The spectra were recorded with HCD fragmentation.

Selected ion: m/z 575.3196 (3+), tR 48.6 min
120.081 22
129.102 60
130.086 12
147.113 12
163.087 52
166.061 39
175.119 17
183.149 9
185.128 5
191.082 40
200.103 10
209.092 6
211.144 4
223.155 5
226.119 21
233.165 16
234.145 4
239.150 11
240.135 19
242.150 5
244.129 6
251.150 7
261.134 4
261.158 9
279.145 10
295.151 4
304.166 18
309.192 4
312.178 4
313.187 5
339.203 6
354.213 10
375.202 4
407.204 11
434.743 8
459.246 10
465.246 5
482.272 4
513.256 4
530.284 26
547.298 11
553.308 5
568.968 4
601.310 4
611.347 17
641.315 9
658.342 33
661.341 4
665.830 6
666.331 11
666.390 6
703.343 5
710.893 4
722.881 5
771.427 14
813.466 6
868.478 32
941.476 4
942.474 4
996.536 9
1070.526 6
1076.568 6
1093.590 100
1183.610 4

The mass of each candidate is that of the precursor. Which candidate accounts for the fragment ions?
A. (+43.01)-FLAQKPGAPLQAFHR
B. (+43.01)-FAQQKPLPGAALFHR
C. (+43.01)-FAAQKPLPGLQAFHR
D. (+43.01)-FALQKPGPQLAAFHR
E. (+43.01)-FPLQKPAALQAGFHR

A - (+43.01)-FLAQKPGAPLQAFHR.

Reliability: 0.99
Fragment matches: y1 at 175.119, y2 at 312.178, y3 at 459.246, y4 at 530.284, y5 at 658.342, y6 at 771.427, y7 at 868.478, y7++ at 434.743, y9 at 996.536, y10 at 1093.590, y10++ at 547.298, y11++ at 611.347, y13++ at 710.893, b1 at 191.082, b2 at 304.166, b3 at 375.202, y2-NH3 at 295.151, y4-NH3 at 513.256, y5-NH3 at 641.315, y10-NH3 at 1076.568, a1 at 163.087, PL-CO internal at 183.149, LA internal at 185.128, AQ internal at 200.103, PL internal at 211.144, PGA internal at 226.119, LQ internal at 242.150, LAQ internal at 313.187, PLQ internal at 339.203, QKP internal at 354.213, Imm-F at 120.081